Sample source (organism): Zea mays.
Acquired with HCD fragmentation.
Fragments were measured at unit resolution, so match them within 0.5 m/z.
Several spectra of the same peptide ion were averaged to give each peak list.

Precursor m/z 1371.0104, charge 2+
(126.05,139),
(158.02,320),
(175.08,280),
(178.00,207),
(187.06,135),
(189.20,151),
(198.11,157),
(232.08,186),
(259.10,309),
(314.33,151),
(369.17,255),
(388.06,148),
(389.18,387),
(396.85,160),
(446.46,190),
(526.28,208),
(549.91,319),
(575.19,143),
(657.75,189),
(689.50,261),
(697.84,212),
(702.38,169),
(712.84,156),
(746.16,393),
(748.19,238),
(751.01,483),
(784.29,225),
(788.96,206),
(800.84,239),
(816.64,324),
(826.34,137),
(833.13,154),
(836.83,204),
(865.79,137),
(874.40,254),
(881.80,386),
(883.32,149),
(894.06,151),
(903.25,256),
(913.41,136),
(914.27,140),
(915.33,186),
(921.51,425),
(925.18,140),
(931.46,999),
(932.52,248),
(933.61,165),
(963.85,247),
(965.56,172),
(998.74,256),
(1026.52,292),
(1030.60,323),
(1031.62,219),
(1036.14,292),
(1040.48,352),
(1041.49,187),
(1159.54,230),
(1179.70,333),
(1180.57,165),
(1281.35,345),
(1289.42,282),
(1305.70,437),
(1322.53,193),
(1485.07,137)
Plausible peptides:
1. S(+79.97)EEEEESS(+79.97)EEQEEVGQGYHTIR [low]
2. S(+79.97)EEEEES(+79.97)SEEQEEVGQGYHTIR [low]
3. SEEEEES(+79.97)S(+79.97)EEQEEVGQGYHTIR [very low]
Positional isomers that this scan does not fully resolve.
From protein: Globulin-1 S allele (GLB1, P15590) | Position in protein: 401-422 | Taxon: Zea mays
Fragment matches for the leading candidate:
(126.05,139) ?,
(158.02,320) y(1)-NH3,
(175.08,280) y(1),
(178.00,207) ?,
(187.06,135) ?,
(189.20,151) ?,
(198.11,157) ?,
(232.08,186) ?,
(259.10,309) ?,
(314.33,151) ?,
(369.17,255) ?,
(388.06,148) ?,
(389.18,387) y(3),
(396.85,160) ?,
(446.46,190) ?,
(526.28,208) y(4),
(549.91,319) ?,
(575.19,143) ?,
(657.75,189) ?,
(689.50,261) ?,
(697.84,212) ?,
(702.38,169) ?,
(712.84,156) ?,
(746.16,393) y(6),
(748.19,238) ?,
(751.01,483) ?,
(784.29,225) ?,
(788.96,206) ?,
(800.84,239) ?,
(816.64,324) ?,
(826.34,137) ?,
(833.13,154) ?,
(836.83,204) ?,
(865.79,137) ?,
(874.40,254) y(7),
(881.80,386) ?,
(883.32,149) ?,
(894.06,151) ?,
(903.25,256) ?,
(913.41,136) y(8)-H2O,
(914.27,140) ?,
(915.33,186) ?,
(921.51,425) y(15) 2+,
(925.18,140) ?,
(931.46,999) y(8),
(932.52,248) y(8) M+1,
(933.61,165) ?,
(963.85,247) ?,
(965.56,172) ?,
(998.74,256) ?,
(1026.52,292) ?,
(1030.60,323) y(9),
(1031.62,219) y(9) M+1,
(1036.14,292) ?,
(1040.48,352) ?,
(1041.49,187) ?,
(1159.54,230) y(10),
(1179.70,333) ?,
(1180.57,165) ?,
(1281.35,345) ?,
(1289.42,282) ?,
(1305.70,437) ?,
(1322.53,193) ?,
(1485.07,137) ?